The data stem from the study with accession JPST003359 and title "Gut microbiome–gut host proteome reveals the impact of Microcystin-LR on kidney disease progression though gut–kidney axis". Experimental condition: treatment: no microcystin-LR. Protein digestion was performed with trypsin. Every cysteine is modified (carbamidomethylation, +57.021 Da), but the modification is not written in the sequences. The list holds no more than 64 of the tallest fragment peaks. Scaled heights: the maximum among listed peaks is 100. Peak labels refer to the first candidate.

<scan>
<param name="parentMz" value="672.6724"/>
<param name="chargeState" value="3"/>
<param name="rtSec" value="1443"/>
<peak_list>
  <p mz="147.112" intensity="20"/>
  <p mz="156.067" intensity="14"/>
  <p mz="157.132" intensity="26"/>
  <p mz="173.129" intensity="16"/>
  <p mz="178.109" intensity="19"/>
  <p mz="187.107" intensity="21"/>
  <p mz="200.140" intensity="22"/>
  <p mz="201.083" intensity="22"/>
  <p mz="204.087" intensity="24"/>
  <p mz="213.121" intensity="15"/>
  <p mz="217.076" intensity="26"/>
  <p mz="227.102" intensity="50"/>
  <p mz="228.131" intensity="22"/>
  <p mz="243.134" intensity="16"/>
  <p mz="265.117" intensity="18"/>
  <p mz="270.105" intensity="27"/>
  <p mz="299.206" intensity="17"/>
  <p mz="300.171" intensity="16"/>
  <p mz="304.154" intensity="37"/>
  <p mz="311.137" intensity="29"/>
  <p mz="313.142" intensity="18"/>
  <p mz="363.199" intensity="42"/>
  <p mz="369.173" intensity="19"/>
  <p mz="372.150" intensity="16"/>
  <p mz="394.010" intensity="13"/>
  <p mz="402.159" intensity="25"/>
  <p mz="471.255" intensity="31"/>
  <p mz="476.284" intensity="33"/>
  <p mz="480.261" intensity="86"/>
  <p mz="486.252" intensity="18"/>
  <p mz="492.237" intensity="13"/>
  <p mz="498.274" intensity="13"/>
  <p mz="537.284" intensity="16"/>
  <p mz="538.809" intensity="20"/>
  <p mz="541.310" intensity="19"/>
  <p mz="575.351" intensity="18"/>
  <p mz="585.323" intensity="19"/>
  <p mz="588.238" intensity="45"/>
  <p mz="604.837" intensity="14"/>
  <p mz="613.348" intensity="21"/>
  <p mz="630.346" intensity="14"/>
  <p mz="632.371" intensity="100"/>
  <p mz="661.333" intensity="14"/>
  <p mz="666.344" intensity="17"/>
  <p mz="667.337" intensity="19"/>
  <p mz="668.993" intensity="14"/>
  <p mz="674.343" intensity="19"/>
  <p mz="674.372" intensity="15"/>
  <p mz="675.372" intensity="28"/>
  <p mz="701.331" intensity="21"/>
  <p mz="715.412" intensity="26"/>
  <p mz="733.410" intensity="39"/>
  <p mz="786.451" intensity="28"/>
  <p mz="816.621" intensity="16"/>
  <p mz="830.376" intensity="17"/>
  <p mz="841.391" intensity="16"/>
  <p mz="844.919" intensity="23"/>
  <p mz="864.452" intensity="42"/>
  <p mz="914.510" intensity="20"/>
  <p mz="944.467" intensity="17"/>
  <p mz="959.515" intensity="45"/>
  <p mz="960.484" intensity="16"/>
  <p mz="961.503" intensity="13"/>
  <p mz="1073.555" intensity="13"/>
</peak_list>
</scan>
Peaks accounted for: 363.199 is y3 | 476.284 is y4 | 575.351 is y5 | 632.371 is y6 | 733.410 is y7 | 959.515 is y9 | 480.261 is y9++ | 1073.555 is y10 | 537.284 is y10++ | 217.076 is b2 | 402.159 is b4 | 588.238 is b5 | 701.331 is b6 | 830.376 is b7 | 715.412 is y7-H2O | 471.255 is y9-H2O++ | 585.323 is y11-NH3++ | 270.105 is b3-H2O | 200.140 is int(IN-CO) | 227.102 is int(PE) | 228.131 is int(IN) | 243.134 is int(LE) | 300.171 is int(WL)
Proposed peptide: DTANWLEINPETGVISTR
Confidence: high, 99%
Elemental formula: C87H138N24O31; Bonds covered: 12 of 17; Measured neutral mass: 2014.995 Da; Order not fixed by the main ion series: D1-T2, A3-N4, P10-E11, S16-R18